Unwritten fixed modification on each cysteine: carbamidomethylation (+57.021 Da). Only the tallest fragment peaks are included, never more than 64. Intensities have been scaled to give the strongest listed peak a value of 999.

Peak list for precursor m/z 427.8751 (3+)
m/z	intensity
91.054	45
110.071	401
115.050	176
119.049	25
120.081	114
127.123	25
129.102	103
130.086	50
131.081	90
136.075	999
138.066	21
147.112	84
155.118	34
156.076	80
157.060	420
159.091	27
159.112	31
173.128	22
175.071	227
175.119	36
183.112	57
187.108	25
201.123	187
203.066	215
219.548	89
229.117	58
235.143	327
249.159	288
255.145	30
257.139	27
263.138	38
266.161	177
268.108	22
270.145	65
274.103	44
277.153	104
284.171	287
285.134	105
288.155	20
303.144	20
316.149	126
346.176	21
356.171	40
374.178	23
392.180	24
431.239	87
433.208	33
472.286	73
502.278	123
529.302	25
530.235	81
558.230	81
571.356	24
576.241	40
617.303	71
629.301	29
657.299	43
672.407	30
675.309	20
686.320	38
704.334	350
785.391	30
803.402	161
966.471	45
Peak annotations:
ion	m/z
y1 +K	147.112
y2 +H	284.171
y3 +F	431.239
y4 +A	502.278
y5 +D	617.303
y6 +S	704.334
y7 +V	803.402
y8 +Y	966.471
b2 +SD	203.066
b3 +L	316.149
y1-H2O	129.102
y1-NH3	130.086
y2-H2O	266.161
y6-H2O	686.320
y7-H2O	785.391
a2	175.071
a3	288.155
internal-VS-CO	159.112
internal-VS	187.108
internal-DL-CO	201.123
internal-DL	229.117
internal-YV-CO	235.143
internal-LY-CO	249.159
internal-FH-CO	257.139
internal-YV	263.138
internal-SDA	274.103
internal-LY	277.153
internal-FH	285.134
internal-AFH	356.171
internal-DLY	392.180
imm. H	110.071
imm. F	120.081
imm. Y	136.075
ID: SDLYVSDAFHK - 99%
Mods: none; Elemental formula: C58H84N14O19; Mass error: -0.2 ppm; Share of listed intensity explained: 73%; Backbone bonds with an ion: 9 of 10; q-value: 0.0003; Protein match: Antithrombin-III (SERPINC1, P41361); Precursor neutral mass: 1280.603 Da

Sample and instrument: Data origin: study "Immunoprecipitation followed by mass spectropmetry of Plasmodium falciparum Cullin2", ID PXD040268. The sample originates from Plasmodium falciparum 3D7. Experimental condition: material: asexual blood-stage parasites (saponin-isolated); genotype: PfCullin-2-cDDHA knock-in (HA-tagged); treatment: bait PfCullin-2-HA; extract: anti-HA immunoprecipitate. The proteins had been digested by trypsin. Mass spectrometer Q Exactive HF, fragmentation HCD.